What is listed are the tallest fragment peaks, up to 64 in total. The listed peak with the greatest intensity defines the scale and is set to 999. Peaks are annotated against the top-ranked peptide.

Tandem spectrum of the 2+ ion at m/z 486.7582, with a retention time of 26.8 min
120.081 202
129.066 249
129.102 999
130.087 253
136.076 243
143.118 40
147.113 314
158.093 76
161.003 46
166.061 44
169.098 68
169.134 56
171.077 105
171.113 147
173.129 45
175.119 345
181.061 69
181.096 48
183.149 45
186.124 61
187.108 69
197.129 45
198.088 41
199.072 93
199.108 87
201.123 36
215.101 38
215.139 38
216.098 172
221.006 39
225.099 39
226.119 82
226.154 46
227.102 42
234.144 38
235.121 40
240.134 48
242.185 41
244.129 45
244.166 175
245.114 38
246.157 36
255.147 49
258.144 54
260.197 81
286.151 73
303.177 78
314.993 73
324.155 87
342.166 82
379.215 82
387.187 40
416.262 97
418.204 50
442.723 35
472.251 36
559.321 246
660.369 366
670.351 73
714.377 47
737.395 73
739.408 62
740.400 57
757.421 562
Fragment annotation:
175.119: y(1)
303.177: y(2)
416.262: y(3)
559.321: y(4)
660.369: y(5)
757.421: y(6)
379.215: y(6) 2+
216.098: b(2)
158.093: y(1)-NH3
286.151: y(2)-NH3
739.408: y(6)-H2O
740.400: y(6)-NH3
198.088: b(2)-H2O
199.072: b(2)-NH3
324.155: PTE(+14.02)-H2O internal
342.166: PTE(+14.02) internal
Putative IDs:
1. TNPTE(+14.02)IQR 90%
Monoisotopic mass: 971.5036 Da
Intensity explained: 35%
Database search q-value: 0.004
Precursor neutral mass: 971.502 Da
Residues whose order the peaks leave open: T1-N2

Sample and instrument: Cleaved with trypsin. How were the spectra acquired? On Q Exactive, using HCD.